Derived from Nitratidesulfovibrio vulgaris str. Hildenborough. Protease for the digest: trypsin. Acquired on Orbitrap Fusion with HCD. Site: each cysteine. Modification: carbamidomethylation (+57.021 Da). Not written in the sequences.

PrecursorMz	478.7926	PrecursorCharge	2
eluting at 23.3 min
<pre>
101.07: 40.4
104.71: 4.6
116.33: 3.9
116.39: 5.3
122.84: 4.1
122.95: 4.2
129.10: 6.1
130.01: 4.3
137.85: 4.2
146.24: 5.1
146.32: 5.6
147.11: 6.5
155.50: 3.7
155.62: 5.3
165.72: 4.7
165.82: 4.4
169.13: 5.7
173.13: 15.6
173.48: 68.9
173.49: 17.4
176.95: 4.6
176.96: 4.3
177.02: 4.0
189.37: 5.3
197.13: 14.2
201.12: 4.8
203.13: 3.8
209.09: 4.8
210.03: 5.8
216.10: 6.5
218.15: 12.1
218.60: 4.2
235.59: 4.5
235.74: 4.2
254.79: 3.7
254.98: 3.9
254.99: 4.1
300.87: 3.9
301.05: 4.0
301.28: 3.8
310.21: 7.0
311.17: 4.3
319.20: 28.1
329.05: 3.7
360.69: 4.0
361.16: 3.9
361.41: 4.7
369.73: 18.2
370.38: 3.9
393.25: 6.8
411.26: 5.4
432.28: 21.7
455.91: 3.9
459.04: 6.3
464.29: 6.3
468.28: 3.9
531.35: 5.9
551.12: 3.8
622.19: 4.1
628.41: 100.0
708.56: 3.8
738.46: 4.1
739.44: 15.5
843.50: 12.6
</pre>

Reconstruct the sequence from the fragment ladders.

The precursor at m/z 478.7926 with charge 2+ has a neutral mass of 955.571 Da.

y ions read from the C-terminal end; the starting point is water plus a proton (19.018):
y1 147.11: +128.09 = K
y2 218.15: +71.04 = A
y3 319.20: +101.05 = T
y4 432.28: +113.08 = L/I
y5 531.35: +99.07 = V
y6 628.41: +97.06 = P
y8 843.50: +215.09 = a gap (could be N + T, or Q + S, in either order)
Subtracting the last y ion from MH+: 113.08 = L/I

b series, N-terminal end first, starting from the mass of a proton (1.007):
b2 201.12: +200.11 = a gap (could be L/I + S, or T + V, in either order)
b? 739.44: +538.32 = residues not identified by this step
Gap from the last b ion to MH+ - H2O: 199.13 = a gap (could be A + K, in either order)

The complement of y 843.50 lies 87.03 from b 201.12: S
The complement of y 628.41 lies 128.06 from b 201.12: Q

With a calculated mass of 955.570 Da, LSQPVITAK is the matched peptide. These steps cannot tell L from I.

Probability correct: 99%
What each peak is: y(1) (147.11); y(2) (218.15); y(3) (319.20); y(4) (432.28); y(5) (531.35); y(6) (628.41); y(8) (843.50); b(2) (201.12); b(7) (739.44); y(1)-H2O (129.10); y(7)-H2O^2 (369.73); b(3)-H2O (311.17); a(2) (173.13); internal PV-CO (169.13); internal PV (197.13); internal SQ (216.10); internal PVI (310.21); internal PVIT (411.26); Q immonium (101.07)